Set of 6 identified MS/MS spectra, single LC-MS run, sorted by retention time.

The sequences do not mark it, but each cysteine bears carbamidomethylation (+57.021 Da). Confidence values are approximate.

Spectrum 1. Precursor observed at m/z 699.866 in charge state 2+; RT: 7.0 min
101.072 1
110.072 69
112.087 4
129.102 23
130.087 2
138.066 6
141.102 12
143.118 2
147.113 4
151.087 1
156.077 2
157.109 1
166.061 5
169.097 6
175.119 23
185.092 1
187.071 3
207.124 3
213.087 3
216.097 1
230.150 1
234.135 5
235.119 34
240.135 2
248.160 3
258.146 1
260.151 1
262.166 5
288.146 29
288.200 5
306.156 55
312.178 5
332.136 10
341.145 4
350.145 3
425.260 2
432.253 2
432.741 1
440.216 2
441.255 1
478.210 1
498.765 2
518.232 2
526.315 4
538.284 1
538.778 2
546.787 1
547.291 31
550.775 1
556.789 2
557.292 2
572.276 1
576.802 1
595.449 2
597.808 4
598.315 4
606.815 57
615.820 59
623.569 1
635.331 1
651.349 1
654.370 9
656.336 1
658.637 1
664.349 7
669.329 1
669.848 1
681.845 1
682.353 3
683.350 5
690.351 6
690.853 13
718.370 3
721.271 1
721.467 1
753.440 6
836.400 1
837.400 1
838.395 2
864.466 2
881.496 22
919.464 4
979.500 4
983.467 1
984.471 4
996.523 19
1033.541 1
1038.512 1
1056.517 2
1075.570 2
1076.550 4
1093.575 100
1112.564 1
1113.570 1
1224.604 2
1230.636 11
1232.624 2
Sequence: APHPDQVQTLHR (firm)
Peak assignments:
- immonium Q, 101.072
- immonium H, 110.072
- immonium R-NH3, 112.087
- a2, 141.102
- b2-H2O, 151.087
- y1-H2O, 157.109
- b2, 169.097
- y1, 175.119
- internal-PD-CO, 185.092
- internal-PH-CO, 207.124
- internal-PD, 213.087
- internal-PH, 235.119
- b3-H2O, 288.146
- b3, 306.156
- y2, 312.178
- internal-PDQ, 341.145
- internal-HPD, 350.145
- y3, 425.260
- y7-NH3²⁺, 432.741
- internal-PDQV, 440.216
- y7²⁺, 441.255
- y8²⁺, 498.765
- b5, 518.232
- y4, 526.315
- y9-H2O²⁺, 538.284
- y9-NH3²⁺, 538.778
- y9²⁺, 547.291
- y10-H2O²⁺, 606.815
- y10²⁺, 615.820
- y5, 654.370
- y11²⁺, 664.349
- y6, 753.440
- y7-NH3, 864.466
- y7, 881.496
- y8-NH3, 979.500
- y8, 996.523
- y9-H2O, 1075.570
- y9-NH3, 1076.550
- y9, 1093.575
- b11, 1224.604
- y10, 1230.636

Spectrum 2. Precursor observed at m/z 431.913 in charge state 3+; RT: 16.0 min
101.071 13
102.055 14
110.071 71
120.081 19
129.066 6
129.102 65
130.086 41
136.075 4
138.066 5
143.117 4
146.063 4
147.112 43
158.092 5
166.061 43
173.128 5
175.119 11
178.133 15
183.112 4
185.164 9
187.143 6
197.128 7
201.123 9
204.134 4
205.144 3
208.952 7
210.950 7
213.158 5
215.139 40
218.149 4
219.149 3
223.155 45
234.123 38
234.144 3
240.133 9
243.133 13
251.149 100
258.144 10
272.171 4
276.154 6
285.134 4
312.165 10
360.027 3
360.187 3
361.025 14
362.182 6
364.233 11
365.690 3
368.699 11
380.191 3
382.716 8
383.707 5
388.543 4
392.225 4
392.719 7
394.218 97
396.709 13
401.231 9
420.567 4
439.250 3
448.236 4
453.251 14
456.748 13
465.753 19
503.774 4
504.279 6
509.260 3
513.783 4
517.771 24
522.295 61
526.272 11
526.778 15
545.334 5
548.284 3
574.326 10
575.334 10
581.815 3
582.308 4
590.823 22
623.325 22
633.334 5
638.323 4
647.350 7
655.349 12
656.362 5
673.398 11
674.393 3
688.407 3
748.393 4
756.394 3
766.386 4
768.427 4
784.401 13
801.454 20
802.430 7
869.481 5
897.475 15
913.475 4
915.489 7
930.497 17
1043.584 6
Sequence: LHLEQQRIEK (firm)
Peak assignments:
- immonium Q, 101.071
- immonium E, 102.055
- immonium H, 110.071
- y1-H2O, 129.102
- y1-NH3, 130.086
- y1, 147.112
- internal-LE-CO, 215.139
- a2, 223.155
- internal-LE, 243.133
- b2, 251.149
- y2-H2O, 258.144
- y2, 276.154
- internal-HLE-H2O, 362.182
- b3, 364.233
- internal-HLE, 380.191
- y6-H2O²⁺, 392.225
- y6-NH3²⁺, 392.719
- y9³⁺, 394.218
- y6²⁺, 401.231
- b7²⁺, 453.251
- y7-H2O²⁺, 456.748
- y7²⁺, 465.753
- y8-NH3²⁺, 513.783
- y8²⁺, 522.295
- y4, 545.334
- y9-H2O²⁺, 581.815
- y9-NH3²⁺, 582.308
- y9²⁺, 590.823
- y5, 673.398
- y6, 801.454
- y7-NH3, 913.475
- y7, 930.497
- y8, 1043.584

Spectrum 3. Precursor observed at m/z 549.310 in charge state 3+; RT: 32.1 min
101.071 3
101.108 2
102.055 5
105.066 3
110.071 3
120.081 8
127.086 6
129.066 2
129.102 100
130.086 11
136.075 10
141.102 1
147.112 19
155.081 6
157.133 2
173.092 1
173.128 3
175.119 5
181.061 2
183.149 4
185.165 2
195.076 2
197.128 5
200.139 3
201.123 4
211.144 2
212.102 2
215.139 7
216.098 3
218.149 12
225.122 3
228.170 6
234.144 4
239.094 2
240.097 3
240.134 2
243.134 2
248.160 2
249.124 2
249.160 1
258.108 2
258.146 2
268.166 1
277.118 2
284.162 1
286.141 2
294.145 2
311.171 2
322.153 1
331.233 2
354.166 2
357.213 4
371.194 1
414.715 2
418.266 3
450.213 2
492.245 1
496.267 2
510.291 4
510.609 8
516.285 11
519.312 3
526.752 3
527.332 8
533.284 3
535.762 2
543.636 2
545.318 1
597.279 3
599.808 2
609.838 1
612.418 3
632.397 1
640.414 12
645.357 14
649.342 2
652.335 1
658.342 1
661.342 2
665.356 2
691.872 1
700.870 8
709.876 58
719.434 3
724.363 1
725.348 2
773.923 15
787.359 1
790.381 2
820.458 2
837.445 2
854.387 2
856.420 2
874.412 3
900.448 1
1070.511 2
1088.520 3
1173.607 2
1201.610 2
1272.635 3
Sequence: VKEAERDVSLTSLAK (firm)
Peak assignments:
- immonium K, 101.108
- immonium E, 102.055
- y1-H2O, 129.102
- y1-NH3, 130.086
- y1, 147.112
- y2-H2O, 200.139
- y2-NH3, 201.123
- b2-NH3, 211.144
- y2, 218.149
- b2, 228.170
- y3, 331.233
- b3, 357.213
- b7²⁺, 414.715
- y4, 418.266
- y14³⁺, 516.285
- y5, 519.312
- precursor-NH3³⁺, 543.636
- y10²⁺, 545.318
- y11²⁺, 609.838
- y6, 632.397
- y12²⁺, 645.357
- b12-H2O²⁺, 649.342
- b12²⁺, 658.342
- y13-H2O²⁺, 700.870
- y13²⁺, 709.876
- y7, 719.434
- y14²⁺, 773.923

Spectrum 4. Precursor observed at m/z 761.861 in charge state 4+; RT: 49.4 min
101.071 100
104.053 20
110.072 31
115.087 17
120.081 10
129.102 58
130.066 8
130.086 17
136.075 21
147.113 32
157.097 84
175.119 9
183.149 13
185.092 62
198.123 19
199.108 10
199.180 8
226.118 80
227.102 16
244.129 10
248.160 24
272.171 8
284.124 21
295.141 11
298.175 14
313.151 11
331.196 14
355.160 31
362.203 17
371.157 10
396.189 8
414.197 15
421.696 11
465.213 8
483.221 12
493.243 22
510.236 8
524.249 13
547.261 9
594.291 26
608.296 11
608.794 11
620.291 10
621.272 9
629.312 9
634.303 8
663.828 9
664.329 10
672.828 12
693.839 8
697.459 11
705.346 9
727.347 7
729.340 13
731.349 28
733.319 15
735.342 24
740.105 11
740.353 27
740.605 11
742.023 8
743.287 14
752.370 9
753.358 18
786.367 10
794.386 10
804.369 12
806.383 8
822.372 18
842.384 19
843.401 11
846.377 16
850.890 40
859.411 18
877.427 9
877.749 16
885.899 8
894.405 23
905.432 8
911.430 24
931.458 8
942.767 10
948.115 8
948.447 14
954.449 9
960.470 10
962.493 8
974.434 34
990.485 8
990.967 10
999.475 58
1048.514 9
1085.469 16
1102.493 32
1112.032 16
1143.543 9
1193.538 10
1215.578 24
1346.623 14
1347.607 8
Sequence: SPQTSPSHPQPLSPEQMLQDQHTMNTK (firm)
Peak assignments:
- immonium Q, 101.071
- immonium M, 104.053
- immonium H, 110.072
- y1-H2O, 129.102
- y1-NH3, 130.086
- y1, 147.113
- a2, 157.097
- b2, 185.092
- internal-PQ-CO, 198.123
- internal-PE-CO, 199.108
- internal-PQ, 226.118
- internal-PE, 227.102
- y2, 248.160
- b3-H2O, 295.141
- internal-PLS, 298.175
- b3, 313.151
- internal-PEQ, 355.160
- y3, 362.203
- b4-H2O, 396.189
- b4, 414.197
- y7-NH3²⁺, 421.696
- b5-H2O, 483.221
- y4, 493.243
- b10²⁺, 524.249
- internal-PSHPQ, 547.261
- y5, 594.291
- y10²⁺, 608.296
- y10²⁺ M+1, 608.794
- b12²⁺, 629.312
- y16³⁺, 634.303
- b13-H2O²⁺, 663.828
- b13-H2O²⁺ M+1, 664.329
- b13²⁺, 672.828
- internal-PEQMLQ, 727.347
- y6, 731.349
- y26⁴⁺, 740.105
- y26⁴⁺ M+1, 740.353
- y26⁴⁺ M+2, 740.605
- b8-H2O, 804.369
- b8, 822.372
- y7-NH3, 842.384
- y14²⁺, 850.890
- y7, 859.411
- y23³⁺, 877.749
- y15-NH3²⁺, 885.899
- y15²⁺, 894.405
- y24³⁺, 911.430
- y8, 974.434
- y17-NH3²⁺, 990.967
- y17²⁺, 999.475
- y9-NH3, 1085.469
- y9, 1102.493
- y19²⁺, 1112.032
- y10, 1215.578
- y11, 1346.623

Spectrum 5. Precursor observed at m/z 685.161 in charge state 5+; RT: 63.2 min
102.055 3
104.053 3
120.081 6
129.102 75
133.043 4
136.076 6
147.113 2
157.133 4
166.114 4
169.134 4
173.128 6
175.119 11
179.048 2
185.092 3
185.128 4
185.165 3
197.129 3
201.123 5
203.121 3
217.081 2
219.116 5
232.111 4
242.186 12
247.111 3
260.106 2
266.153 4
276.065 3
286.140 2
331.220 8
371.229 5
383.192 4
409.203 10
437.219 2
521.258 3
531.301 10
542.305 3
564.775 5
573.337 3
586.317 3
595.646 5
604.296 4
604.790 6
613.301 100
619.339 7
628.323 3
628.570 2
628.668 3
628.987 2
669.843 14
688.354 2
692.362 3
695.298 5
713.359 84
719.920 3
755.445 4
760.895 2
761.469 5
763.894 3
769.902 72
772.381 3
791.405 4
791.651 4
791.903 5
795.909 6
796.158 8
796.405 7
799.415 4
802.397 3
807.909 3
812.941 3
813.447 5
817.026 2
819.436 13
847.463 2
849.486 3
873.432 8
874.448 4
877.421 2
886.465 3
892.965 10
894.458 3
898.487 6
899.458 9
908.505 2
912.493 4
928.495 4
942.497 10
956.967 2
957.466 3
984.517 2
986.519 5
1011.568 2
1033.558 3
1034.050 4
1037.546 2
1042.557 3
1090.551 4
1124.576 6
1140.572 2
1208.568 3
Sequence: LKETSENALKKPVADCVISIPSFFTDAERR (firm)
Peak assignments:
- immonium E, 102.055
- immonium F, 120.081
- immonium C(cam), 133.043
- internal-AL-CO, 157.133
- y2²⁺, 166.114
- internal-PV-CO, 169.134
- internal-IS-CO, 173.128
- y1, 175.119
- internal-PS, 185.092
- internal-AL, 185.128
- internal-PV, 197.129
- internal-IS, 201.123
- internal-SE, 217.081
- internal-CV-CO, 232.111
- b2, 242.186
- internal-CV, 260.106
- y4²⁺, 266.153
- internal-DC, 276.065
- internal-VAD, 286.140
- y2, 331.220
- b3, 371.229
- internal-PVAD, 383.192
- y10³⁺, 409.203
- b8²⁺, 437.219
- y8²⁺, 521.258
- y4, 531.301
- b15³⁺, 542.305
- y9²⁺, 564.775
- b16³⁺, 595.646
- y10-H2O²⁺, 604.296
- y10-NH3²⁺, 604.790
- y10²⁺, 613.301
- y5-H2O, 628.323
- b17³⁺, 628.668
- y11²⁺, 669.843
- b6, 688.354
- y12²⁺, 713.359
- b13²⁺, 719.920
- y13-H2O²⁺, 760.895
- y13²⁺, 769.902
- b7, 802.397
- b15²⁺, 812.941
- b15²⁺ M+1, 813.447
- y14²⁺, 819.436
- b8, 873.432
- y7-NH3, 877.421
- b16²⁺, 892.965
- y15²⁺, 899.458
- b17²⁺, 942.497
- y16²⁺, 956.967
- y16²⁺ M+1, 957.466
- b9, 986.519
- b19-H2O²⁺, 1033.558
- b19-NH3²⁺, 1034.050
- b19²⁺, 1042.557
- y19²⁺, 1090.551
- y10-NH3, 1208.568

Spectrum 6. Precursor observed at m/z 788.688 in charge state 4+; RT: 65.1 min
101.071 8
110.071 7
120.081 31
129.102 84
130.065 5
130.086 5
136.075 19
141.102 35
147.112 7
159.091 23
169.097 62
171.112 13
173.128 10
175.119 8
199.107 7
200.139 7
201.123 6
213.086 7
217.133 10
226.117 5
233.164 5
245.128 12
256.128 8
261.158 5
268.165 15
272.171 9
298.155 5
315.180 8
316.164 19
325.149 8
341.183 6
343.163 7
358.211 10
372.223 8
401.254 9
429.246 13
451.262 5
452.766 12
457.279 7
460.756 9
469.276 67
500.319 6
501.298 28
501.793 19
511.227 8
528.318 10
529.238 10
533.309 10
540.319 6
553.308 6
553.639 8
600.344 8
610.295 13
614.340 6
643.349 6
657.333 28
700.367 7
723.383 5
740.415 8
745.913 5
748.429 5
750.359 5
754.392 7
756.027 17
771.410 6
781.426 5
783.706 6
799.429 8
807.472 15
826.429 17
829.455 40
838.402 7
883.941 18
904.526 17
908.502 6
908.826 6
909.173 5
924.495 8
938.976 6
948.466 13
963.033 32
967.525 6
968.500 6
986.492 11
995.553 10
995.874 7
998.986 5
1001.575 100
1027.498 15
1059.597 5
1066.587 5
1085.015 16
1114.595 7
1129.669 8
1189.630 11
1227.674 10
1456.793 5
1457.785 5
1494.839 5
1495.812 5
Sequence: APFLVDQSQKLPAVPASSWKPPPGLAPPQK (firm)
Peak assignments:
- immonium Q, 101.071
- immonium F, 120.081
- y1-H2O, 129.102
- y1-NH3, 130.086
- a2, 141.102
- y1, 147.112
- immonium W, 159.091
- b2, 169.097
- internal-AV, 171.112
- internal-PF-CO, 217.133
- internal-PQ, 226.117
- internal-FL-CO, 233.164
- internal-PF, 245.128
- internal-PAS, 256.128
- internal-FL, 261.158
- internal-PAV, 268.165
- b3-H2O, 298.155
- internal-WK, 315.180
- b3, 316.164
- internal-VDQ, 343.163
- internal-PFL, 358.211
- y3, 372.223
- a4, 401.254
- b4, 429.246
- y9²⁺, 452.766
- internal-PFLV, 457.279
- y4, 469.276
- a5, 500.319
- y10²⁺, 501.298
- b5, 528.318
- internal-PASSW, 529.238
- internal-PPPGLA, 533.309
- y5, 540.319
- y16³⁺, 553.308
- y16³⁺ M+1, 553.639
- b11²⁺, 614.340
- b6, 643.349
- internal-PASSWK, 657.333
- internal-PFLVDQ, 700.367
- b7, 771.410
- y8, 807.472
- y16²⁺, 829.455
- y9, 904.526
- y26³⁺, 908.502
- y19²⁺, 963.033
- b9, 986.492
- y10, 1001.575
- b10, 1114.595
- y11, 1129.669
- b11, 1227.674
- b14, 1494.839

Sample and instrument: Biological source: Homo sapiens. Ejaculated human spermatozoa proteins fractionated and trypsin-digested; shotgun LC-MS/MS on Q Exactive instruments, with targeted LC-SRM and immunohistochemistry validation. Recorded for this sample: material: ejaculated spermatozoa. Digest: trypsin. The method of fragmentation was HCD.